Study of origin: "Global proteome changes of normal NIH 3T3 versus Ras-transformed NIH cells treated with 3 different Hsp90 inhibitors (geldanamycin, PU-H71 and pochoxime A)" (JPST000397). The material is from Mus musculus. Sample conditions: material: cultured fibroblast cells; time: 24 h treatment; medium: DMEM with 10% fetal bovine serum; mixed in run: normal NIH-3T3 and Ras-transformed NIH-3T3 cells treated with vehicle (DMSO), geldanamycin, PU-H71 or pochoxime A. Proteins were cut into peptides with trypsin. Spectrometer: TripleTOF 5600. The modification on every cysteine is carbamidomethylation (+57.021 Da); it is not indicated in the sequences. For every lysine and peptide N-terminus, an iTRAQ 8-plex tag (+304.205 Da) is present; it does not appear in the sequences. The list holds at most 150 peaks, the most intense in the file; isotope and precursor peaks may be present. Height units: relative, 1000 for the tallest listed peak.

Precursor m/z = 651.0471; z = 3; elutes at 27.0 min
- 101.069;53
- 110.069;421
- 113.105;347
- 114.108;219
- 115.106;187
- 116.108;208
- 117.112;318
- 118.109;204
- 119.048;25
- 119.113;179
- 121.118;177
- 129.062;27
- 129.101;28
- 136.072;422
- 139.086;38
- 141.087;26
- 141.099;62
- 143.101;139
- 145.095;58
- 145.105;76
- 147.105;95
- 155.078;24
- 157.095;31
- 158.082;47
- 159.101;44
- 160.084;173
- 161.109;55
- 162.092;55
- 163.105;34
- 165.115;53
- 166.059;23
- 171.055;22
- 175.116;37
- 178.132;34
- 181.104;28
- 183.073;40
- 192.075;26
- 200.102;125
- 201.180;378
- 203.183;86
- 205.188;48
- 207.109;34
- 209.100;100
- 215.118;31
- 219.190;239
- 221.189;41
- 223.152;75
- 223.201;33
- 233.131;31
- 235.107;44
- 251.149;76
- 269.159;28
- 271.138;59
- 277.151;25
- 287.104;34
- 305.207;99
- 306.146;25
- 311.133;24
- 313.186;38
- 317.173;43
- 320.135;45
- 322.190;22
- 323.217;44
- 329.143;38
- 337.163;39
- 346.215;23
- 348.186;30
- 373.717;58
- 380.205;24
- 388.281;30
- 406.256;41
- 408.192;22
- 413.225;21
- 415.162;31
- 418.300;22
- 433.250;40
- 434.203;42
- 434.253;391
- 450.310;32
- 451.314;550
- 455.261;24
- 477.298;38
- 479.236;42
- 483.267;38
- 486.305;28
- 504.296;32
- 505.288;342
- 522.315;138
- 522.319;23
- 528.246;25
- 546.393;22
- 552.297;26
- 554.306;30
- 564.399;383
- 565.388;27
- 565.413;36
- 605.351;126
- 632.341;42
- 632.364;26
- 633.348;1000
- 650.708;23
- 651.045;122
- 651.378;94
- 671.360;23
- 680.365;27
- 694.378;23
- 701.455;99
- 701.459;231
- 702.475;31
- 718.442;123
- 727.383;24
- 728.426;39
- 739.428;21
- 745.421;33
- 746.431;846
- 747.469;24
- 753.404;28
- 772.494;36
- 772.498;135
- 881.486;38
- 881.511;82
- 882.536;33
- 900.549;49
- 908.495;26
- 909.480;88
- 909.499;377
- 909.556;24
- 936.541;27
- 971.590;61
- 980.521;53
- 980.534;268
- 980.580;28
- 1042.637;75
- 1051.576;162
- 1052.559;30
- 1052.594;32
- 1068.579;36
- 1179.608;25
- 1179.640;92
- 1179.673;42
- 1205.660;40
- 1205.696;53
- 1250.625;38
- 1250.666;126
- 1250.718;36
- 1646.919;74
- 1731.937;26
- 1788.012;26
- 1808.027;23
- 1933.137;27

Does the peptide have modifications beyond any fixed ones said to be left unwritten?
Modifications to report: none.

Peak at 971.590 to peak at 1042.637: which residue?
Between the peaks lies a gap of 71.047, matching alanine (A), for which the residue mass is 71.037.

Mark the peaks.
y1 +K = 451.31, y2 +L = 564.40, y3 +H = 701.46, y4 +A = 772.50, y5 +Q = 900.55, y6 +A = 971.59, y6++ = 486.31, y7 +A = 1042.64, y8 +Y = 1205.70, b1 +E = 434.25, b2 +A = 505.29, b3 +Q = 633.35, b4 +L = 746.43, b5 +Y = 909.50, b6 +A = 980.53, b7 +A = 1051.58, b8 +Q = 1179.64, b9 +A = 1250.67, b10++ +H = 694.38, y2-H2O = 546.39, b4-H2O = 728.43, a1 = 406.26, a2 = 477.30, a3 = 605.35, a4 = 718.44, prec+++ = 651.05, AQ internal = 200.10, AH internal = 209.10, YA internal = 235.11, HL internal = 251.15, AAQ internal = 271.14, LY internal = 277.15, YAA internal = 306.15, AQL internal = 313.19, QAH internal = 337.16, YAAQ internal = 434.20, immonium Q = 101.07, immonium H = 110.07, immonium Y = 136.07, tag reporter = 113.11, tag reporter = 114.11, tag reporter = 115.11, tag reporter = 116.11, tag reporter = 117.11, tag reporter = 118.11, tag reporter = 119.11, tag reporter = 121.12, prec+++ M+1 = 651.38

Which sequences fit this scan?
EAQLYAAQAHLK
Confidence in the match: almost certain, 99%

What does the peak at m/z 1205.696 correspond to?
Peak at m/z 1205.696, assigned y8: the last 8 residues (YAAQAHLK), charge 1+.

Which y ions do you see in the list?
y1, y2, y3, y4, y5, y6, y7 and y8.

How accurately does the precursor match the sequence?
Calculated m/z: 651.0455; error: +2.4 ppm.

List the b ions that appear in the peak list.
b1, b2, b3, b4, b5, b6, b7, b8, b9 and b10.